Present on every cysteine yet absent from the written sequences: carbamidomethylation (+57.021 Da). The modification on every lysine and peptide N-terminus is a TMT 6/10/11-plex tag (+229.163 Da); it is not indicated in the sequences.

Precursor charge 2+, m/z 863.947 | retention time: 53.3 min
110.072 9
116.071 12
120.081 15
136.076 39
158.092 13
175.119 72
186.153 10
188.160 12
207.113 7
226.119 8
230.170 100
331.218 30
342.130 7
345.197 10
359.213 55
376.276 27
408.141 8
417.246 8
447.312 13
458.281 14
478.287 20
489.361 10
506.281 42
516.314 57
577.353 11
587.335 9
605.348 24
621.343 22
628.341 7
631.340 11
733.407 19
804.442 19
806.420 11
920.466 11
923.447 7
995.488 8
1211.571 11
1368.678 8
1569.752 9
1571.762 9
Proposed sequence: EFVQAYEDVLER
Est. probability: 99%
Runners-up: none close
Molecular formula: C75[13C]4H120N17[15N]O25; Calculated mass: 1725.8777 Da; Share of listed intensity explained: 73%; Bonds covered: 9 of 11; Residues whose order the peaks leave open: Y6-E7, L10-E11
Marked peaks:
110.072 9 (none)
116.071 12 (none)
120.081 15 (imm. F)
136.076 39 (imm. Y)
158.092 13 (y1-NH3)
175.119 72 (y1)
186.153 10 (none)
188.160 12 (none)
207.113 7 (none)
226.119 8 (none)
230.170 100 (whole tag)
331.218 30 (a1)
342.130 7 (none)
345.197 10 (none)
359.213 55 (b1)
376.276 27 (none)
408.141 8 (int(YED))
417.246 8 (y3)
447.312 13 (none)
458.281 14 (none)
478.287 20 (a2)
489.361 10 (none)
506.281 42 (b2)
516.314 57 (y4)
577.353 11 (a3)
587.335 9 (b3-H2O)
605.348 24 (b3)
621.343 22 (none)
628.341 7 (none)
631.340 11 (y5)
733.407 19 (b4)
804.442 19 (b5)
806.420 11 (none)
920.466 11 (none)
923.447 7 (y7)
995.488 8 (none)
1211.571 11 (b8)
1368.678 8 (y11)
1569.752 9 (none)
1571.762 9 (none)

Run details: Sample from Mus musculus. Proteins were digested with trypsin. Instrument used: Q Exactive. Fragmentation used: HCD.